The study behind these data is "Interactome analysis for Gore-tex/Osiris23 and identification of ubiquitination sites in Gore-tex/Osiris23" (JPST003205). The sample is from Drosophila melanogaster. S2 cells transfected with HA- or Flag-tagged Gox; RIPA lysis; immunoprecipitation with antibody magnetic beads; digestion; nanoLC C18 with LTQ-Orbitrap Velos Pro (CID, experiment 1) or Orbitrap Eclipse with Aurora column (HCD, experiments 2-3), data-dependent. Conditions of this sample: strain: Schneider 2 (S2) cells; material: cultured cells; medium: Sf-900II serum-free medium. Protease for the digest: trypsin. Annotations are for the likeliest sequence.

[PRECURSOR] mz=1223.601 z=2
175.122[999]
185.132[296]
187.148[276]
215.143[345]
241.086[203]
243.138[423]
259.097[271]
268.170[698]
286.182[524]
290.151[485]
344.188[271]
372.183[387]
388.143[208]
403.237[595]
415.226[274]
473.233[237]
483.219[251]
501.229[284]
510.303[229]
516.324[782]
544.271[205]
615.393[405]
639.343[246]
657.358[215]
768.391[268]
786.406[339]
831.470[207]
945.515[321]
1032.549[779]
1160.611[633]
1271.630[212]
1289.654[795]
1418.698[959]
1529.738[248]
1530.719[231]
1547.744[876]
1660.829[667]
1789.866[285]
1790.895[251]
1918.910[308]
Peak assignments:
175.122 y(1)
1418.698 y(12)
1547.744 y(13)
1289.654 y(11)
516.324 y(4)
1032.549 y(9)
268.170 b(3)-H2O
1660.829 y(14)
1160.611 y(10)
403.237 y(3)
286.182 b(3)
290.151 y(2)
243.138 internal LE
615.393 y(5)
372.183 internal LEE
215.143 internal TL
786.406 b(7)
945.515 y(8)
1918.910 y(16)
185.132 b(2)
1789.866 y(15)
501.229 internal LEEE
187.148 internal TL-CO
415.226 internal ATLE
259.097 internal EE
344.188 internal TLE
768.391 b(7)-H2O
1529.738 y(13)-H2O
639.343 b(6)-H2O
473.233 internal TLEE
1530.719 y(13)-NH3
510.303 b(5)-H2O
657.358 b(6)
388.143 internal EEE
831.470 y(7)
241.086 internal EE-H2O
Top candidate: IATLEEELEEEQSNSEVLLDR
Conf.: confident
Lower-ranked matches: n/a
PTMs: none
Explained intensity: 94%
Cleavages seen: 17 of 20
Measured neutral mass: 2445.187 Da